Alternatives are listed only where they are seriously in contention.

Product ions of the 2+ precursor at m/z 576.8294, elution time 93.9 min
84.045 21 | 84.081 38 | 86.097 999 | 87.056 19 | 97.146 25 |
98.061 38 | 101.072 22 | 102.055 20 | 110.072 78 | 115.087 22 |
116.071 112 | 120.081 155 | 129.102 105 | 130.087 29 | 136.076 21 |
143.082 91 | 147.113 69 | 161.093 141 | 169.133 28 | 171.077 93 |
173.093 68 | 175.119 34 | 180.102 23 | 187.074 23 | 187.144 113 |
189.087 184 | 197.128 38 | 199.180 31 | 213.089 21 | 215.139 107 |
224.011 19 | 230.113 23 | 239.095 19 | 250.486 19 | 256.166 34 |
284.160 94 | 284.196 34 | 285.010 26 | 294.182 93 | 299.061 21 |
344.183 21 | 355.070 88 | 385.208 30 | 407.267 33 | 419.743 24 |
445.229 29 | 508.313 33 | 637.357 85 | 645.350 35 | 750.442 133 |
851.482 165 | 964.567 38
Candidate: STLTIETLFK [confident]
PTMs: none
Chemical formula: C53H89N11O17
Calculated mass: 1151.6438 Da
Mass error: +0.4 ppm
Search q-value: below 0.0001
From protein: UvrABC system protein A (uvrA, A1B4A0)
Position in protein: 658-667
Protein's organism: Paracoccus denitrificans
Stretches of unproven order: S1-T2
Assignments: imm(E-H2O) (84.045), imm(K-NH3) (84.081), imm(L/I) (86.097), imm(E) (102.055), imm(F) (120.081), y1-H2O (129.102), y1-NH3 (130.087), y1 (147.113), a2 (161.093), b2-H2O (171.077), TL-CO internal (187.144), b2 (189.087), TL-H2O internal (197.128), TL internal (215.139), b3-H2O (284.160), y2 (294.182), TIE internal (344.183), b4-H2O (385.208), y3 (407.267), TIET internal (445.229), y4 (508.313), y5 (637.357), b6 (645.350), y6 (750.442), y7 (851.482), y8 (964.567)

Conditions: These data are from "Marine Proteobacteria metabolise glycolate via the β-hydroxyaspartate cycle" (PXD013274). Source organism: Paracoccus denitrificans PD1222. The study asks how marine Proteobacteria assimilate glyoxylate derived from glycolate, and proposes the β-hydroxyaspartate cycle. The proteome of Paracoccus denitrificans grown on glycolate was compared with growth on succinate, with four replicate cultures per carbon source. The sample: strain: PD1222; material: cells; time: mid-exponential phase; extract: SDS lysate, tryptic peptides (SP3). Proteins were subjected to digestion with trypsin. Spectra were acquired on Q Exactive.